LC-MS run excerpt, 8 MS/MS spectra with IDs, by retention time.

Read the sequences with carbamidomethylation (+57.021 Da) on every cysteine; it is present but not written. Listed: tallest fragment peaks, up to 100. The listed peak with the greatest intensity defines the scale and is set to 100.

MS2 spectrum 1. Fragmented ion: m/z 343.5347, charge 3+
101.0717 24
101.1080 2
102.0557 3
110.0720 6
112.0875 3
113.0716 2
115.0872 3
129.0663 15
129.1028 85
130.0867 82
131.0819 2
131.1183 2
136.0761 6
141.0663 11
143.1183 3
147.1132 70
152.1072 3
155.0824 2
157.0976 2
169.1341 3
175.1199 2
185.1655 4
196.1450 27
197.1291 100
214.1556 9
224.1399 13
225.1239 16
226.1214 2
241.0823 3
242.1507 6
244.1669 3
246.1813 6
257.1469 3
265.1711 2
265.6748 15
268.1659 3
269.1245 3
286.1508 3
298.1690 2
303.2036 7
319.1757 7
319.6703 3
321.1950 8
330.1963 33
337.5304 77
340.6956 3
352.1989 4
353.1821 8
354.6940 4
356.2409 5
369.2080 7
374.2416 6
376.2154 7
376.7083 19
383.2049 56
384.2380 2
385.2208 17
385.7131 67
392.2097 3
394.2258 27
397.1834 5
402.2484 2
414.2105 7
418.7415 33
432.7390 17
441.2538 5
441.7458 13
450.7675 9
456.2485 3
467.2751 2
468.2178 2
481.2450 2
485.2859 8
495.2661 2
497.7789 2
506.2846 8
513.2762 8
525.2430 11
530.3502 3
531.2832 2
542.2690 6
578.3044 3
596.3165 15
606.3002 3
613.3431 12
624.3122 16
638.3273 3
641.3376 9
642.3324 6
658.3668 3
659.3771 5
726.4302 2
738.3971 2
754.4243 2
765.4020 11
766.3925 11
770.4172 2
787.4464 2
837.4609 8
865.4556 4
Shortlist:
1) QLQERAGVK - 0.99
Theoretical neutral mass: 1027.5774 Da
Fragment annotation:
m/z 101.0717: a1
m/z 101.1080: imm. K
m/z 102.0557: imm. E
m/z 112.0875: imm. R-NH3
m/z 129.0663: int(AG)
m/z 129.1028: y1-H2O
m/z 130.0867: y1-NH3
m/z 147.1132: y1
m/z 152.1072: y3++
m/z 157.0976: int(GV)
m/z 214.1556: a2
m/z 224.1399: b2-H2O
m/z 225.1239: b2-NH3
m/z 242.1507: b2
m/z 246.1813: y2
m/z 265.6748: y5++
m/z 286.1508: int(ER)
m/z 303.2036: y3
m/z 319.1757: b5-H2O++
m/z 319.6703: b5-NH3++
m/z 321.1950: y6-H2O++
m/z 330.1963: y6++
m/z 337.5304: p-H2O+++
m/z 352.1989: b3-H2O
m/z 353.1821: b3-NH3
m/z 354.6940: b6-H2O++
m/z 374.2416: y4
m/z 383.2049: b7-H2O++
m/z 384.2380: int(RAGV)
m/z 385.2208: y7-H2O++
m/z 385.7131: y7-NH3++
m/z 392.2097: b7++
m/z 394.2258: y7++
m/z 414.2105: int(QER)
m/z 432.7390: b8-H2O++
m/z 441.7458: b8++
m/z 450.7675: y8++
m/z 481.2450: b4-H2O
m/z 638.3273: b5-NH3
m/z 765.4020: b7-H2O
m/z 766.3925: b7-NH3
m/z 770.4172: y7-NH3
m/z 787.4464: y7
m/z 865.4556: b8-NH3

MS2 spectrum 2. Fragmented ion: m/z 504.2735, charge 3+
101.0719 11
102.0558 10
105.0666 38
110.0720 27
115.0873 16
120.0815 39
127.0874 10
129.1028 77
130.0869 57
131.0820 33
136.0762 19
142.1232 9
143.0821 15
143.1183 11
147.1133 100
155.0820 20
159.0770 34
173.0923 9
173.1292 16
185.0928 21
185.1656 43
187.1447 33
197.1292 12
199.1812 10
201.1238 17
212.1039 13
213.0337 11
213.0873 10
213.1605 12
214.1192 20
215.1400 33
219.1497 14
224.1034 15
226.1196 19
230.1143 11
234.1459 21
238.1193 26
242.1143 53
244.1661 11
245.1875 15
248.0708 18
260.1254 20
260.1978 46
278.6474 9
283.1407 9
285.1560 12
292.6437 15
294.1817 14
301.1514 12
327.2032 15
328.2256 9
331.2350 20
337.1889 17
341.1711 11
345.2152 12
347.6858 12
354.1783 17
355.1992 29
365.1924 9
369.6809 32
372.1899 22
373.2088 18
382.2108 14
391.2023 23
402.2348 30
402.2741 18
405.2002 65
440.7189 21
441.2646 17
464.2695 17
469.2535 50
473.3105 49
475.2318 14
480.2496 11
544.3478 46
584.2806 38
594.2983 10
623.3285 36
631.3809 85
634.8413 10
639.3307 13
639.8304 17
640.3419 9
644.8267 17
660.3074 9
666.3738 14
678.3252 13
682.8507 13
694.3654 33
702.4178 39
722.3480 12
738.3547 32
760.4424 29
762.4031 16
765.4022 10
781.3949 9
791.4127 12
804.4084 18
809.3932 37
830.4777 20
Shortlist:
1) DPGRSAPGAASAAAALK - 0.99
Theoretical neutral mass: 1509.7900 Da
Protein: Zinc finger protein 703 (ZNF703, Q9H7S9)
Fragment annotation:
m/z 129.1028: y1-H2O
m/z 130.0869: y1-NH3
m/z 147.1133: y1
m/z 185.0928: a2
m/z 212.1039: int(AAS-H2O)
m/z 213.0873: b2
m/z 214.1192: int(AAA)
m/z 226.1196: int(APG)
m/z 230.1143: int(AAS)
m/z 242.1143: a3
m/z 260.1978: y2
m/z 285.1560: int(AAAA)
m/z 292.6437: b6++
m/z 301.1514: int(AASA)
m/z 327.2032: int(AAAL)
m/z 331.2350: y3
m/z 341.1711: b7++
m/z 369.6809: b8++
m/z 402.2741: y4
m/z 405.2002: b9++
m/z 440.7189: b10++
m/z 464.2695: y11++
m/z 469.2535: int(PGRSA)
m/z 473.3105: y5
m/z 475.2318: b11-H2O++
m/z 544.3478: y6
m/z 584.2806: b6
m/z 631.3809: y7
m/z 682.8507: b16++
m/z 702.4178: y8
m/z 738.3547: b8
m/z 781.3949: a9
m/z 809.3932: b9
m/z 830.4777: y10

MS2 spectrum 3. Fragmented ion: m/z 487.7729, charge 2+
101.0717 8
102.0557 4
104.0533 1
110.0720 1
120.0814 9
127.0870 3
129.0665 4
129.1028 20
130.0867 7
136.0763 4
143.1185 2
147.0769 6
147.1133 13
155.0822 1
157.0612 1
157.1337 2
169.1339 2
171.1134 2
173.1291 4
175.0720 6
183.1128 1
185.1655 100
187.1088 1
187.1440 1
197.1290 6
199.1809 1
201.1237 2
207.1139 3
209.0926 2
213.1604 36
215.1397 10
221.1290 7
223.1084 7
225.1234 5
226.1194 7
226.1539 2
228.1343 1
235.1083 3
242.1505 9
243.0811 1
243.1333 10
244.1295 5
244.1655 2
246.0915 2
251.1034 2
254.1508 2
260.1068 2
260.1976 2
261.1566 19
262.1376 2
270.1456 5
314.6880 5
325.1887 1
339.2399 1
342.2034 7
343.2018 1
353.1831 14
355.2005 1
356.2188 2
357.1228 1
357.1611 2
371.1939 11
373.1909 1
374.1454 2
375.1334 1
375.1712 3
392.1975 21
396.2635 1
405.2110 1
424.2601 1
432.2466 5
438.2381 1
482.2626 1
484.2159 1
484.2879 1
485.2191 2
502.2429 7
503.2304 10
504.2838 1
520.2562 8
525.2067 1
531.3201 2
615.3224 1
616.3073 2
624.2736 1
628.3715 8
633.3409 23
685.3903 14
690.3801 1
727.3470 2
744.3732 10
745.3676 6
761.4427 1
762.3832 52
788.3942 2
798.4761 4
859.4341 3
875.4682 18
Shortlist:
1) VLELQMNK - 0.99
Theoretical neutral mass: 973.5267 Da
Protein: NADPH oxidase 1 (NOX1, Q9Y5S8)
Fragment annotation:
m/z 101.0717: imm. Q
m/z 102.0557: imm. E
m/z 104.0533: imm. M
m/z 129.1028: y1-H2O
m/z 130.0867: y1-NH3
m/z 147.1133: y1
m/z 185.1655: a2
m/z 213.1604: b2
m/z 215.1397: int(LE-CO)
m/z 225.1234: int(LE-H2O)
m/z 242.1505: int(LQ)
m/z 243.1333: int(LE)
m/z 244.1295: y2-NH3
m/z 246.0915: int(MN)
m/z 260.1068: int(QM)
m/z 261.1566: y2
m/z 342.2034: b3
m/z 353.1831: int(ELQ-H2O)
m/z 356.2188: int(LEL)
m/z 371.1939: int(ELQ)
m/z 373.1909: int(LQM)
m/z 375.1712: y3-NH3
m/z 392.1975: y3
m/z 438.2381: y7++
m/z 502.2429: y4-H2O
m/z 503.2304: y4-NH3
m/z 520.2562: y4
m/z 633.3409: y5
m/z 744.3732: y6-H2O
m/z 762.3832: y6
m/z 875.4682: y7

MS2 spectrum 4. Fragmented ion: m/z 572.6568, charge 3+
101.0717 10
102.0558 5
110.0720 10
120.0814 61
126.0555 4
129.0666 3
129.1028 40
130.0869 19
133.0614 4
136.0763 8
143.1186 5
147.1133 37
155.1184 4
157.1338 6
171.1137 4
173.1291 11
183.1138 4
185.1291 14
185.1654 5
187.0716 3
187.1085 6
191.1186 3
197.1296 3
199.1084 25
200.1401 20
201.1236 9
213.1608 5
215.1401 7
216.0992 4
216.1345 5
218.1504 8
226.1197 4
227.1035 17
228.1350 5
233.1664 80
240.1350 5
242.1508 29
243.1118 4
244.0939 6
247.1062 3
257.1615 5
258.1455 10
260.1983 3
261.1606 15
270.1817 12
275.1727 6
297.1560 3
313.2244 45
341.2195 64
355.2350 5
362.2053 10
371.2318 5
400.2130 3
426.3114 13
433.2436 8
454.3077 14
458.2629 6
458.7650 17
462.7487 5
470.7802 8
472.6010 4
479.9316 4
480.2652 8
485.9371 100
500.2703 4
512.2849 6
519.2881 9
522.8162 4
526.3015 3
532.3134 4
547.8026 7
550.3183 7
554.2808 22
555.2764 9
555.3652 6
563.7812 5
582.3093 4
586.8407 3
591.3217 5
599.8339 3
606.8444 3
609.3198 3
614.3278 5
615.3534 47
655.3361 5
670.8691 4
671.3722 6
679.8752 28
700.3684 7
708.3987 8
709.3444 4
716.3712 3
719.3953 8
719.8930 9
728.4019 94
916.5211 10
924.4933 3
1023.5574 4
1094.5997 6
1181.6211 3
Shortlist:
1) FIPEGSQRVGLVASQK - 0.99
Theoretical neutral mass: 1714.9366 Da
Protein: Lysosomal acid glucosylceramidase (GBA1, P04062)
Fragment annotation:
m/z 101.0717: imm. Q
m/z 102.0558: imm. E
m/z 120.0814: imm. F
m/z 129.1028: y1-H2O
m/z 130.0869: y1-NH3
m/z 147.1133: y1
m/z 233.1664: a2
m/z 257.1615: y2-H2O
m/z 258.1455: y2-NH3
m/z 261.1606: b2
m/z 270.1817: int(VGL)
m/z 275.1727: y2
m/z 341.2195: int(GLVA)
m/z 362.2053: y3
m/z 371.2318: int(LVAS)
m/z 433.2436: y4
m/z 470.7802: y9-NH3++
m/z 485.9371: y14+++
m/z 532.3134: y5
m/z 586.8407: y11++
m/z 606.8444: y12-NH3++
m/z 615.3534: y12++
m/z 670.8691: y13-H2O++
m/z 671.3722: y13-H2O++ iso1
m/z 679.8752: y13++
m/z 719.3953: y14-H2O++
m/z 719.8930: y14-NH3++
m/z 728.4019: y14++

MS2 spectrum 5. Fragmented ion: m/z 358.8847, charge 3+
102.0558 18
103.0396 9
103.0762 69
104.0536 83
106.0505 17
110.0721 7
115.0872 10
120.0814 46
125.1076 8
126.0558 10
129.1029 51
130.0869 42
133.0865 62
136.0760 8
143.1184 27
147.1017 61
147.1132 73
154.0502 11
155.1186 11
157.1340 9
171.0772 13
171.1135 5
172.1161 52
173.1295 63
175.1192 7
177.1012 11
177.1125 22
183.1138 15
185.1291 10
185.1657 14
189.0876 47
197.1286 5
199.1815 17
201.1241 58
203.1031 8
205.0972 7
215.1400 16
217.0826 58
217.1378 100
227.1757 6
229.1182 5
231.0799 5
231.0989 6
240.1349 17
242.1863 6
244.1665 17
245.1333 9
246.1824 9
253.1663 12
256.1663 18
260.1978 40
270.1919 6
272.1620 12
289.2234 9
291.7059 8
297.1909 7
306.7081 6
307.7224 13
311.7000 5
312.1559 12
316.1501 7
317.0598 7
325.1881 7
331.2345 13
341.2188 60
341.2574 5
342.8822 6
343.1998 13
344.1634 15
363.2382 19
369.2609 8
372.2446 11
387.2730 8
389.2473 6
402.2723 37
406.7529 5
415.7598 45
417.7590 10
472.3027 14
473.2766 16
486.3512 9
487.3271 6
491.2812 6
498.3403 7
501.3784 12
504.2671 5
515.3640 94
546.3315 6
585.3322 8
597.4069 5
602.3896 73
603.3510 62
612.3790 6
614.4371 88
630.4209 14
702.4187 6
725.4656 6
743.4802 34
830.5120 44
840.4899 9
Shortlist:
1) MLSEVLRVK - 0.99
Theoretical neutral mass: 1073.6267 Da
Protein: Platelet endothelial cell adhesion molecule (PECAM1, P16284)
Fragment annotation:
m/z 102.0558: imm. E
m/z 104.0536: imm. M
m/z 129.1029: y1-H2O
m/z 130.0869: y1-NH3
m/z 147.1132: y1
m/z 217.1378: a2
m/z 245.1333: b2
m/z 246.1824: y2
m/z 307.7224: y5++
m/z 316.1501: int(SEV)
m/z 363.2382: y6-H2O++
m/z 369.2609: int(VLR)
m/z 372.2446: y6++
m/z 406.7529: y7-H2O++
m/z 415.7598: y7++
m/z 472.3027: y8++
m/z 498.3403: y4-NH3
m/z 515.3640: y4
m/z 597.4069: y5-NH3
m/z 614.4371: y5
m/z 725.4656: y6-H2O
m/z 743.4802: y6
m/z 830.5120: y7

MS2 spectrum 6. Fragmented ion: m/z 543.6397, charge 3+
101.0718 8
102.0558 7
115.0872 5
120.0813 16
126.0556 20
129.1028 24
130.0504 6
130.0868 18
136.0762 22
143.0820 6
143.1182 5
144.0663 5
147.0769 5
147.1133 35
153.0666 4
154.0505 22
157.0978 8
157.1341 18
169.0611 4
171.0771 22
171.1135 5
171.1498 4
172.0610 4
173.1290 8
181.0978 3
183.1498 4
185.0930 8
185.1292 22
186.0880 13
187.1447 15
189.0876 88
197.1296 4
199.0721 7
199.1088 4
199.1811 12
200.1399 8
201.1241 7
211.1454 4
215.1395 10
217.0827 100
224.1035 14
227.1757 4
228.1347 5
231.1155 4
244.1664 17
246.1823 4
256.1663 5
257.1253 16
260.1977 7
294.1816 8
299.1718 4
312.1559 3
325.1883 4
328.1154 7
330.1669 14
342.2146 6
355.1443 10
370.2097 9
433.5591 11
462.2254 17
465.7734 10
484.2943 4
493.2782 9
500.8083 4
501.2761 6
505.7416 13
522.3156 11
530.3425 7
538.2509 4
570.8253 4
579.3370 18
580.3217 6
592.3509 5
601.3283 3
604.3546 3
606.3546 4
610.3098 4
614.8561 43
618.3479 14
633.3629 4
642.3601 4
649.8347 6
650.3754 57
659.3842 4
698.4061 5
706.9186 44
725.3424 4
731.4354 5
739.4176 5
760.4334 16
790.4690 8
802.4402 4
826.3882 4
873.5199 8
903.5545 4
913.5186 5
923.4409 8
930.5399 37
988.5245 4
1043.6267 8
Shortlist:
1) SELAANLGLTERQVK - 0.99
Theoretical neutral mass: 1627.8893 Da
Protein: Homeobox protein CDX-1 (CDX1, P47902)
Fragment annotation:
m/z 101.0718: imm. Q
m/z 102.0558: imm. E
m/z 115.0872: int(AA-CO)
m/z 129.1028: y1-H2O
m/z 130.0868: y1-NH3
m/z 143.0820: int(AA)
m/z 143.1182: int(LG-CO)
m/z 147.1133: y1
m/z 157.1341: int(LA-CO)
m/z 171.1135: int(LG)
m/z 185.1292: int(LA)
m/z 186.0880: int(AN)
m/z 187.1447: int(LT-CO)
m/z 189.0876: a2
m/z 197.1296: int(LT-H2O)
m/z 199.0721: b2-H2O
m/z 200.1399: int(NL-CO)
m/z 215.1395: int(LT)
m/z 217.0827: b2
m/z 228.1347: int(NL)
m/z 246.1823: y2
m/z 256.1663: int(LAA)
m/z 257.1253: int(AAN)
m/z 299.1718: int(ANL)
m/z 312.1559: b3-H2O
m/z 330.1669: b3
m/z 370.2097: int(LAAN)
m/z 465.7734: y8++
m/z 522.3156: y9++
m/z 530.3425: y4
m/z 570.8253: y10-NH3++
m/z 579.3370: y10++
m/z 614.8561: y11++
m/z 642.3601: y5-NH3
m/z 650.3754: y12++
m/z 659.3842: y5
m/z 698.4061: y13-NH3++
m/z 706.9186: y13++
m/z 760.4334: y6
m/z 873.5199: y7
m/z 913.5186: y8-NH3
m/z 930.5399: y8
m/z 1043.6267: y9

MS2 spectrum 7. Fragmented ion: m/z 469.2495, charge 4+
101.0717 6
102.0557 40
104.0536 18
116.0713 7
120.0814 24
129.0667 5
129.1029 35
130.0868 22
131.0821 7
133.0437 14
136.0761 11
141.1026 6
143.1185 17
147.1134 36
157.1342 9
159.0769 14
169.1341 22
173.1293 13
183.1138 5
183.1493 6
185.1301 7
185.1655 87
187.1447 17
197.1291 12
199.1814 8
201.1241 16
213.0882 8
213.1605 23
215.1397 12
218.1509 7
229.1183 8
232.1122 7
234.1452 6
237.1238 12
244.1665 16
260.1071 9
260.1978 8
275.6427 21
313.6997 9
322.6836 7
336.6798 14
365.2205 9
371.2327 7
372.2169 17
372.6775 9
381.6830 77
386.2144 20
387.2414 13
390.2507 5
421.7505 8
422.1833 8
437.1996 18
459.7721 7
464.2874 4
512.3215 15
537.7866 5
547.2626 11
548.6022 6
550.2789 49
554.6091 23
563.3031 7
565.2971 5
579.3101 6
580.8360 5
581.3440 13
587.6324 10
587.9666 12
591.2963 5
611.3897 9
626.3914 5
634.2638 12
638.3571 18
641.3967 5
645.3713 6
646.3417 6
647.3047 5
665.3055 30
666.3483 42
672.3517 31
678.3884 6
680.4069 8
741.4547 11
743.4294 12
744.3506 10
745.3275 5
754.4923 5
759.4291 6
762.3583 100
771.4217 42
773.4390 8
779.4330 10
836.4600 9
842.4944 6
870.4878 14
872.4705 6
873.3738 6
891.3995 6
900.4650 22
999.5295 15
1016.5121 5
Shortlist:
1) IVLRLECVEPN(+0.98)CRSK - 0.99
Theoretical neutral mass: 1872.9550 Da
Fragment annotation:
m/z 102.0557: imm. E
m/z 129.1029: y1-H2O
m/z 130.0868: y1-NH3
m/z 133.0437: imm. C(cam)
m/z 147.1134: y1
m/z 185.1655: a2
m/z 213.1605: b2
m/z 234.1452: y2
m/z 275.6427: y4++
m/z 372.6775: y6-H2O++
m/z 381.6830: y6++
m/z 390.2507: y3
m/z 437.1996: y7-H2O++
m/z 512.3215: int(LRLE)
m/z 550.2789: y4
m/z 554.6091: y13+++
m/z 587.6324: y14+++
m/z 587.9666: y14+++ iso1
m/z 665.3055: y5
m/z 744.3506: y6-H2O
m/z 745.3275: y6-NH3
m/z 762.3583: y6
m/z 891.3995: y7

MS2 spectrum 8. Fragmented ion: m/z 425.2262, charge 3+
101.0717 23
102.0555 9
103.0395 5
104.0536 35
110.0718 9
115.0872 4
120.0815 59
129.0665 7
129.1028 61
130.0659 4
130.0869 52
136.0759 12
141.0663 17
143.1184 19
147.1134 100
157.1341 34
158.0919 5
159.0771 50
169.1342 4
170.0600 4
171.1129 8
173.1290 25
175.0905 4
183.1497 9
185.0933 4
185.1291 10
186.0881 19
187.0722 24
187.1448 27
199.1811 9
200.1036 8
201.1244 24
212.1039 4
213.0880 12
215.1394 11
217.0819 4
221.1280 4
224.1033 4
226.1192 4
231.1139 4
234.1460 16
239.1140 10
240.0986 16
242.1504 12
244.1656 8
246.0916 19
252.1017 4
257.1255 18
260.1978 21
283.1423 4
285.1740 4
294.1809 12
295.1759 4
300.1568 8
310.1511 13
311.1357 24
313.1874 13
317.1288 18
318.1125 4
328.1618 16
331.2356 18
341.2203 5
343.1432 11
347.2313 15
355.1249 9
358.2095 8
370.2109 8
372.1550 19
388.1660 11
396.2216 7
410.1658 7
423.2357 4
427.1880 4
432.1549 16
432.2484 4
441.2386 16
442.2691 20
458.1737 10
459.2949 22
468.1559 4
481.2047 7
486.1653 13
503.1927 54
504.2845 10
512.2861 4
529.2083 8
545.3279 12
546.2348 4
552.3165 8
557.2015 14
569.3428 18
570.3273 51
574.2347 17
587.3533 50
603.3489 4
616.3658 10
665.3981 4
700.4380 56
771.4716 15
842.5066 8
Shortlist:
1) DAMNAAIQQAIK - 0.99
Theoretical neutral mass: 1272.6496 Da
Protein: Cytoplasmic 60S subunit biogenesis factor ZNF622 (ZNF622, Q969S3)
Fragment annotation:
m/z 101.0717: imm. Q
m/z 104.0536: imm. M
m/z 129.1028: y1-H2O
m/z 130.0869: y1-NH3
m/z 147.1134: y1
m/z 157.1341: int(AI-CO)
m/z 158.0919: int(NA-CO)
m/z 159.0771: a2
m/z 185.1291: int(AI)
m/z 186.0881: int(NA)
m/z 187.0722: b2
m/z 200.1036: int(QA)
m/z 242.1504: int(IQ)
m/z 246.0916: int(MN)
m/z 257.1255: int(QQ)
m/z 260.1978: y2
m/z 294.1809: y5++
m/z 313.1874: int(AIQ)
m/z 317.1288: int(AMN)
m/z 318.1125: b3
m/z 328.1618: int(QQA)
m/z 331.2356: y3
m/z 370.2109: int(IQQ)
m/z 388.1660: int(AMNA)
m/z 432.1549: b4
m/z 442.2691: y4-NH3
m/z 459.2949: y4
m/z 486.1653: b5-NH3
m/z 503.1927: b5
m/z 546.2348: a6
m/z 557.2015: b6-NH3
m/z 570.3273: y5-NH3
m/z 574.2347: b6
m/z 587.3533: y5
m/z 700.4380: y6
m/z 771.4716: y7
m/z 842.5066: y8

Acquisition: Sample organism: Homo sapiens. Sample conditions: material: colorectal tissue, microdissected cells (FFPE); clinical group: cancer. Digestion was done with trypsin. Fragmentation technique: HCD.